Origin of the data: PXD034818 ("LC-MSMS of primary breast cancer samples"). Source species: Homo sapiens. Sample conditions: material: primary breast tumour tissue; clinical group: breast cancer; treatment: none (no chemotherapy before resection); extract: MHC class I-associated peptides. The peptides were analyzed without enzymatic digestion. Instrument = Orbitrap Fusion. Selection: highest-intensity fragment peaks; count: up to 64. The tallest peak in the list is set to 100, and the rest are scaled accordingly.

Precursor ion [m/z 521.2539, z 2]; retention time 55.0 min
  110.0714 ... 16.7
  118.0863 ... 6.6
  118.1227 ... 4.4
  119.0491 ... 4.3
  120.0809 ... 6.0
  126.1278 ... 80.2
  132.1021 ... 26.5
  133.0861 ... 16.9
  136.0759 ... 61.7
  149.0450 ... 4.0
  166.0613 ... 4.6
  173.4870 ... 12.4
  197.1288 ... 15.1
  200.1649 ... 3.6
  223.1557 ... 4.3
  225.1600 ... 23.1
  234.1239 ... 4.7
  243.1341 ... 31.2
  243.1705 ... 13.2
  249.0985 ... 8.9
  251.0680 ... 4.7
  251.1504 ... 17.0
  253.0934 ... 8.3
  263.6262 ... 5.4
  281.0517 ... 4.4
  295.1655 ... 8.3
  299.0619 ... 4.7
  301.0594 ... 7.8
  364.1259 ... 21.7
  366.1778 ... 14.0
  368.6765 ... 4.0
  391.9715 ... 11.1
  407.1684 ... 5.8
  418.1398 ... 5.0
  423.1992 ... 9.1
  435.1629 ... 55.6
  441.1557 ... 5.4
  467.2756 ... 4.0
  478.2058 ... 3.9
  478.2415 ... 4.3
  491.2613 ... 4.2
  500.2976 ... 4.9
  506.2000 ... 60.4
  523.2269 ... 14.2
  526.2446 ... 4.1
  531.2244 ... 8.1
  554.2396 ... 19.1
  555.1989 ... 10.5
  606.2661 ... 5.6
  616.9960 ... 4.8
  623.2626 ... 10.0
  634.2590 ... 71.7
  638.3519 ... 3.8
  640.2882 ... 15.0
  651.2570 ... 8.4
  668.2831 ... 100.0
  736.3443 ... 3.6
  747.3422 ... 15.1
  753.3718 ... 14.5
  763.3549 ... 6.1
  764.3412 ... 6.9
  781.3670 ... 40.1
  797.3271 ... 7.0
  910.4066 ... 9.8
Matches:
#1 (-17.03)-QHDAAQLYL (prob. 98%)
Elemental formula: C47H68N12O15
Monoisotopic mass: 1040.4927 Da
Precursor mass error: +0.5 ppm
Intensity explained: 38%
Backbone bonds with an ion: 7 of 8
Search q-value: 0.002
Organism: Homo sapiens
Observed mass: 1040.493 Da
Residues the ladder does not order: Q1-H2
Peaks accounted for: imm H at 110.0714, y1 at 132.1021, imm Y at 136.0759, b2 at 249.0985, y2 at 295.1655, b3 at 364.1259, a4 at 407.1684, b4-NH3 at 418.1398, b4 at 435.1629, a5 at 478.2058, b5 at 506.2000, a6 at 606.2661, b6 at 634.2590, b7 at 747.3422, b8 at 910.4066
Likely interfering peptide: IHDGMNLEL, charge 2, m/z 521.26; its peaks: b2 at 251.1504, b3 at 366.1778, b4 at 423.1992, b5 at 554.2396, b6 at 668.2831, b7 at 781.3670